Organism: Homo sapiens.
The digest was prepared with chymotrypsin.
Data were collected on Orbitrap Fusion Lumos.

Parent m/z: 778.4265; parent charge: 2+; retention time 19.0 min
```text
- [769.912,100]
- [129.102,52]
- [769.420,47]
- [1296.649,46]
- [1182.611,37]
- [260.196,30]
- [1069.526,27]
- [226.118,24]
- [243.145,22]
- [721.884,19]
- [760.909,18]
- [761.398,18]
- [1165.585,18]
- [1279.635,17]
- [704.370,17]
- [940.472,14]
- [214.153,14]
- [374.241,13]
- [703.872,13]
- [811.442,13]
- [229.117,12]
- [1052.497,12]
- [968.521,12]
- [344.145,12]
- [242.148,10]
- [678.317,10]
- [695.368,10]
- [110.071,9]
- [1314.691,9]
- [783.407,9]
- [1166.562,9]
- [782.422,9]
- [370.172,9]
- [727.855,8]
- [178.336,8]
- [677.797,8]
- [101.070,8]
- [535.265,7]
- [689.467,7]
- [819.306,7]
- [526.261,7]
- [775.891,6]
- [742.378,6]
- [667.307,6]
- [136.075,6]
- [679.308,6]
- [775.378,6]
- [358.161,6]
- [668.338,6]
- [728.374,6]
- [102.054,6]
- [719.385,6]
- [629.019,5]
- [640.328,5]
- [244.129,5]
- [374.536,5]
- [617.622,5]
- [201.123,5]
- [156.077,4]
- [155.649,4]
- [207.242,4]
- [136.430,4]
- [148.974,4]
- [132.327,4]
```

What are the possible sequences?
QLAIRNDEELNKL, probability 0.99

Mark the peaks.
260.196 y(2) +KL, 374.241 y(3) +N, 1314.691 y(11), 242.148 b(2) +QL, 811.442 b(7), 940.472 b(8) +E, 1069.526 b(9) +E, 535.265 b(9)++, 1182.611 b(10) +L, 1296.649 b(11) +N, 728.374 y(6)-NH3, 1052.497 b(9)-NH3, 526.261 b(9)-H2O++, 1165.585 b(10)-NH3, 1279.635 b(11)-NH3, 703.872 b(12)-H2O++, 704.370 b(12)-NH3++, 101.070 a(1), 214.153 a(2), 769.420 parent-H2O++, 769.912 parent-NH3++, 243.145 internal-NK, 102.054 imm(E)

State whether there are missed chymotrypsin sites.
missed=2; after L2 and L10.

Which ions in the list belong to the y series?
y2, y3 and y11.